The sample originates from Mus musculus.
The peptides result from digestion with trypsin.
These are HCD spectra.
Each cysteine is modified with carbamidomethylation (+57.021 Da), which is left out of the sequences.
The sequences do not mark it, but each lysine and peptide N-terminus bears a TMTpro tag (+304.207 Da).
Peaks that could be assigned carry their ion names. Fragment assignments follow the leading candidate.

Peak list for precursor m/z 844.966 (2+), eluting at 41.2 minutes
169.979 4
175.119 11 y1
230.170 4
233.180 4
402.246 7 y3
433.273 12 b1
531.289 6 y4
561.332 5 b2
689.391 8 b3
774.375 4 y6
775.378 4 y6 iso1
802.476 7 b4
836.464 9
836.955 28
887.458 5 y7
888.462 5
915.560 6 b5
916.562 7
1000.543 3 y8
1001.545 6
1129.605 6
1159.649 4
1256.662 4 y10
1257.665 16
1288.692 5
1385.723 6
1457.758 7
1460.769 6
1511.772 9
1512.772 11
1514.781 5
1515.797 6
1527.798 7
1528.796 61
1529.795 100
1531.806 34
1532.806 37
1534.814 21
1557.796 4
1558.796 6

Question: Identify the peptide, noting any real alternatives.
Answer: QQQLLNEENLR [high, 99%]

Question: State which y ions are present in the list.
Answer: y1, y3, y4, y6, y7, y8 and y10.

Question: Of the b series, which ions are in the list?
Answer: b1, b2, b3, b4 and b5.

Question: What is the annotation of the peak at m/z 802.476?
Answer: The ion at m/z 802.476 is b4, corresponding to the first 4 residues (QQQL), charge 1+.

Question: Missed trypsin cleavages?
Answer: No, none.